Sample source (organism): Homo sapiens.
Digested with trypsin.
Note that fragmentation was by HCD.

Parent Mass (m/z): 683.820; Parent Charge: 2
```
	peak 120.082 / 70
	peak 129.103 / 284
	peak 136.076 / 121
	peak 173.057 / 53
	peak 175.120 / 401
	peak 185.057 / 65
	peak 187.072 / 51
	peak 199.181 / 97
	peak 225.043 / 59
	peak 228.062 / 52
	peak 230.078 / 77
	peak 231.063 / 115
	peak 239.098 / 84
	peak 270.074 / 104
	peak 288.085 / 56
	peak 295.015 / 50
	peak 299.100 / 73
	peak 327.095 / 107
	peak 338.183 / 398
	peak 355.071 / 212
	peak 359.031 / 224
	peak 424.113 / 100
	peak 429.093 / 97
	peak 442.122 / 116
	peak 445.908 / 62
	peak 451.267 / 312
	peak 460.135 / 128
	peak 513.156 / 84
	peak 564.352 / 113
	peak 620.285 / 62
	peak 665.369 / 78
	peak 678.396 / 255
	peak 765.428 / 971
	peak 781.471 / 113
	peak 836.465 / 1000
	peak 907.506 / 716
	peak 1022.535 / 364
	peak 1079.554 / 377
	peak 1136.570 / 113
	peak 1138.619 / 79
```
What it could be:
1. DN(+0.98)GGDAASNLLYR (prob. 0.99)
PTMs: deamidation on N2
Molecular formula: C56H87N17O23
Calculated mass: 1365.6161 Da
Explained intensity: 76%
Cleavages seen: 11 of 12
Protein's organism: Homo sapiens
Matched peaks:
m/z 836.465: y7
m/z 765.428: y6
m/z 907.506: y8
m/z 175.120: y1
m/z 338.183: y2
m/z 1079.554: y10
m/z 1022.535: y9
m/z 451.267: y3
m/z 678.396: y5
m/z 460.135: b5
m/z 136.076: imm Y
m/z 442.122: b5-H2O
m/z 231.063: b2
m/z 564.352: y4
m/z 1136.570: y11
m/z 327.095: b4-H2O
m/z 270.074: b3-H2O
m/z 513.156: b6-H2O
m/z 230.078: internal N(+0.98)GG
m/z 288.085: b3
m/z 173.057: internal N(+0.98)G
m/z 187.072: internal DA